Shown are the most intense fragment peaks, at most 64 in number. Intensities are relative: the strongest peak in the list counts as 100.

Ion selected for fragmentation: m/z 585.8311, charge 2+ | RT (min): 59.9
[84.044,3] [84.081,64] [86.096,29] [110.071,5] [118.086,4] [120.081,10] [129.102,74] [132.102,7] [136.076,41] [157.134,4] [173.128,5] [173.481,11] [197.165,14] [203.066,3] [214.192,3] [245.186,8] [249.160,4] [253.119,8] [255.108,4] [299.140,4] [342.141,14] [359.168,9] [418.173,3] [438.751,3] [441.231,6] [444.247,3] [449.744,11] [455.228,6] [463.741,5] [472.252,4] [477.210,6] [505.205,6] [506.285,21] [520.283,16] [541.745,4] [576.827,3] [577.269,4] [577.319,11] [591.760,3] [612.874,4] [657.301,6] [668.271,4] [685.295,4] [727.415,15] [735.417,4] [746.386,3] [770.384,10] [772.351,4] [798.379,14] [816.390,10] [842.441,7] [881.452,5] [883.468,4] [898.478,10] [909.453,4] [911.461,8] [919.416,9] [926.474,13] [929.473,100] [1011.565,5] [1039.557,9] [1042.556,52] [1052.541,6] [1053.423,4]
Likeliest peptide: KISDRYYLL
Confidence: 99%
Mods: none
Backbone bonds with an ion: 6 of 8
Observed mass: 1169.648 Da
Residues whose order the peaks leave open: R5-Y7
Explained peaks:
132.102	y1
245.186	y2
727.415	y5
842.441	y6
929.473	y7
1042.556	y8
444.247	b4
926.474	b7
463.741	b7^2
1039.557	b8
520.283	b8^2
911.461	y7-H2O
746.386	b6-NH3
909.453	b7-NH3
455.228	b7-NH3^2
214.192	a2
898.478	a7
1011.565	a8
576.827	prec-H2O^2
577.319	prec-NH3^2
203.066	int. SD
359.168	int. SDR
472.252	int. ISDR
84.081	immonium K-NH3
86.096	immonium L/I
136.076	immonium Y

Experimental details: Species: Homo sapiens. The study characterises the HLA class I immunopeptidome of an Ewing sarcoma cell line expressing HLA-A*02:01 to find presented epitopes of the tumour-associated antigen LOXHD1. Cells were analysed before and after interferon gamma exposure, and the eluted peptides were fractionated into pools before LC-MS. Recorded for this sample: run type: fraction series; strain: SK-N-MC expressing HLA-A*02:01; material: cells; health: Ewing sarcoma; treatment: interferon gamma; dose: 100 IU/mL; time: 24 h; extract: HLA class I peptides (bb7.2 immunoprecipitation); fraction: 5. The workflow contained no protease digestion step. Fragmentation: HCD; instrument: Orbitrap Fusion.